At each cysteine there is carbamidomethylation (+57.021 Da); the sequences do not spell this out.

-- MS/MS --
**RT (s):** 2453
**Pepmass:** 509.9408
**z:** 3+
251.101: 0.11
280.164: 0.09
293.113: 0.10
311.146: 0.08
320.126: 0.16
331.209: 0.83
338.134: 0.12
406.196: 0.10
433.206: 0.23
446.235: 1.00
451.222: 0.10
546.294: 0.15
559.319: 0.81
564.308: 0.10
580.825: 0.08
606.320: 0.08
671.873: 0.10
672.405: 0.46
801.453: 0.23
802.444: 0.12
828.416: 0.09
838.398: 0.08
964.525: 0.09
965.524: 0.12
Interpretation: SYSIIYELIDGVR
Confidence: 0.99
Modified residues: none
Theoretical neutral mass: 1526.7981 Da
Precursor error: +1.6 ppm
Share of listed intensity explained: 88%
Backbone bonds with an ion: 9 of 12
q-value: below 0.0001
Source protein: Translation initiation factor IF-2 (infB, Q1DAM6)
Location: 949-961
Organism: Myxococcus xanthus
Measured neutral mass: 1526.801 Da
Order not fixed by the main ion series: S1-Y2, G11-R13
What each peak is: 331.209 y3; 446.235 y4; 559.319 y5; 280.164 y5(2+); 672.405 y6; 801.453 y7; 964.525 y8; 251.101 b2; 338.134 b3; 451.222 b4; 564.308 b5; 320.126 b3-18; 433.206 b4-18; 546.294 b5-18; 838.398 b7-18; 293.113 internal YE; 406.196 internal IYE

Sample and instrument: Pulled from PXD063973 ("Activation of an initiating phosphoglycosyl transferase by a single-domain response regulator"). This one is from Myxococcus xanthus DK 1622. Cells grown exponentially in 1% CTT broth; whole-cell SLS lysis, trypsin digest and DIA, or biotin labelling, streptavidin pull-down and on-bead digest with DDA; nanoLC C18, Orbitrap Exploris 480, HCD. Recorded for this sample: strain: DK1622 background; material: cells. Enzyme: trypsin. Fragmentation: HCD; instrument: Orbitrap Exploris 480.